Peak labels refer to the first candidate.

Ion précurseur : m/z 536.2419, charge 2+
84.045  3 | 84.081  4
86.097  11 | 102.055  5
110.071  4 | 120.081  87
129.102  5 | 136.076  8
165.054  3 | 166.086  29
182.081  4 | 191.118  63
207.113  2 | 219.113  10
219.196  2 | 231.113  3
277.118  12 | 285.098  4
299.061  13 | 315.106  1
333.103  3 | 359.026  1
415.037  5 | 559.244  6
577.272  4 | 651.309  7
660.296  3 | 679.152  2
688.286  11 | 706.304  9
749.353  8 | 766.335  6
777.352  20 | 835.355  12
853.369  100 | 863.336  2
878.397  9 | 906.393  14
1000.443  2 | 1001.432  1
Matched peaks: 166.086 [y_1], 651.309 [y_5], 766.335 [y_6], 853.369 [y_7], 1000.443 [y_8], 219.113 [b_2], 577.272 [b_5], 777.352 [b_7], 906.393 [b_8], 277.118 [y_2-H2O], 835.355 [y_7-H2O], 191.118 [a_2], 749.353 [a_7], 878.397 [a_8], 84.045 [imm. E-H2O], 102.055 [imm. E], 120.081 [imm. F]
Potential peptides:
#1 AFSDRAEEF | near certain, 99%
Modified residues: none
Molecular formula: C47H66N12O17
Intensity explained: 79%
Backbone bonds with an ion: 7 of 8
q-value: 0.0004
Protein match: Peroxiredoxin-1 (PRDX1, Q06830)
Organism: Homo sapiens
Residues whose order the peaks leave open: A6-E7

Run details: The sample was sourced from Homo sapiens. Experimental condition: extract: MHC class I immunoprecipitated peptides. No digest: the peptides were measured without adding a protease. Recorded on orbitrap.